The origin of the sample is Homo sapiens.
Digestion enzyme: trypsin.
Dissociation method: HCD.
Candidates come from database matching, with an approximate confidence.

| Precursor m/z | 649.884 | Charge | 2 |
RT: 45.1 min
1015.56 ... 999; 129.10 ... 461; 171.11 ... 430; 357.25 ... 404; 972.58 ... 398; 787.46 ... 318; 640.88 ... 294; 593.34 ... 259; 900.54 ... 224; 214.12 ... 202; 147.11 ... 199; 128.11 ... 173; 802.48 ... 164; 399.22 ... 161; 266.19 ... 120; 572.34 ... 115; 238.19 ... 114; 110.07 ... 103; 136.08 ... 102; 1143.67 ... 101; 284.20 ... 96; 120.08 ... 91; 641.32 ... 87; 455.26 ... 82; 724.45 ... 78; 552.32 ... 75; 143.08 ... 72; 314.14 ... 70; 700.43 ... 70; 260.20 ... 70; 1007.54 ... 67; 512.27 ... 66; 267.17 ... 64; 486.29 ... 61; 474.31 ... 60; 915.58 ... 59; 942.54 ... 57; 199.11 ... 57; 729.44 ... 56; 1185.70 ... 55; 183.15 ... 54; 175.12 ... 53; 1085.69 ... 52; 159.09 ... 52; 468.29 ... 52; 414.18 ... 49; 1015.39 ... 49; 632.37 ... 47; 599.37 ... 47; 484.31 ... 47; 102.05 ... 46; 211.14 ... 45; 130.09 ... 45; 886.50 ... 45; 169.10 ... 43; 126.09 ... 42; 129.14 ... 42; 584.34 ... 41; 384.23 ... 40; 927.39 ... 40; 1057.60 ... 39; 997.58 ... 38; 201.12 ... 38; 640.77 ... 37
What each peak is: 102.05 is imm E, 128.11 is a_1, 129.10 is y_1-H2O, 130.09 is y_1-NH3, 147.11 is y_1, 183.15 is int PL-CO, 201.12 is int IS, 211.14 is int PL, 260.20 is y_2, 266.19 is b_2-H2O, 267.17 is b_2-NH3, 284.20 is b_2, 357.25 is y_3, 399.22 is b_3, 486.29 is y_4, 572.34 is y_10^2, 640.88 is prec-H2O^2, 700.43 is y_6, 787.46 is y_7, 900.54 is y_8, 1015.56 is y_9, 1143.67 is y_10
Candidate: [+42.0106]-LKDISTLEPLK
Confidence: 50%
Alternatives: [+42.0106]-IKDLSTIEPLK, 50%
I/L variants: identical fragment masses.